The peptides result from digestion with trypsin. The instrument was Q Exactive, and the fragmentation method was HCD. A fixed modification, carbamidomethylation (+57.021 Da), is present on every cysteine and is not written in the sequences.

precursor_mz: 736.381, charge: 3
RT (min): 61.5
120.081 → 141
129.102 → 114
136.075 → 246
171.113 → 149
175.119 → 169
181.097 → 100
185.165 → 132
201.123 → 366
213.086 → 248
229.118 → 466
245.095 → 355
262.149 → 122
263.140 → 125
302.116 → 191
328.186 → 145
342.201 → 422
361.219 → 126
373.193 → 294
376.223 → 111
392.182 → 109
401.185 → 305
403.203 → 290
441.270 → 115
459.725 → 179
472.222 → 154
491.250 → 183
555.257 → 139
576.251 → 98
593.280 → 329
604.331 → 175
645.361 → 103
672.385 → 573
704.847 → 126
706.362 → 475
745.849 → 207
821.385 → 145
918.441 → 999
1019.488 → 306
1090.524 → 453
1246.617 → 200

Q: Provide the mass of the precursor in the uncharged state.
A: 2206.121 Da [(m/z − 1.00728) × 3].

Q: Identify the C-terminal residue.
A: Arginine (R).

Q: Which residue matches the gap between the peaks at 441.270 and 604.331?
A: Observed difference: 163.061. Matching residue: tyrosine (Y). Residue mass: 163.063.

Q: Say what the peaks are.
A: 175.119 = y1 +R | 403.203 = y4 +GGN | 593.280 = y5 +W(kyn) | 706.362 = y6 +I | 821.385 = y7 +D | 918.441 = y8 +P | 459.725 = y8++ | 1019.488 = y9 +T | 1090.524 = y10 +A | 1246.617 = y12 +GV | 745.849 = y14++ +PM(ox) | 229.118 = b2 +LD | 342.201 = b3 +I | 441.270 = b4 +V | 604.331 = b5 +Y | 576.251 = y5-NH3 | 201.123 = a2 | 171.113 = int. VA | 213.086 = int. PD | 245.095 = int. PM(ox) | 263.140 = int. VY | 302.116 = int. PM(ox)G | 328.186 = int. DIV | 376.223 = int. IVY | 401.185 = int. PM(ox)GV | 472.222 = int. PM(ox)GVA | 491.250 = int. DIVY | 136.075 = immonium Y

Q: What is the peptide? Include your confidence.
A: LDIVYLPM(ox)GVATPDIW(kyn)GGNR
ID confidence: 0.85

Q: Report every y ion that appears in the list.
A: y1, y4, y5, y6, y7, y8, y9, y10, y12 and y14.

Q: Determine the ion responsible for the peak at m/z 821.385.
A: Peak m/z 821.385 -> y7: the last 7 residues (DIWGGNR), charge 1+.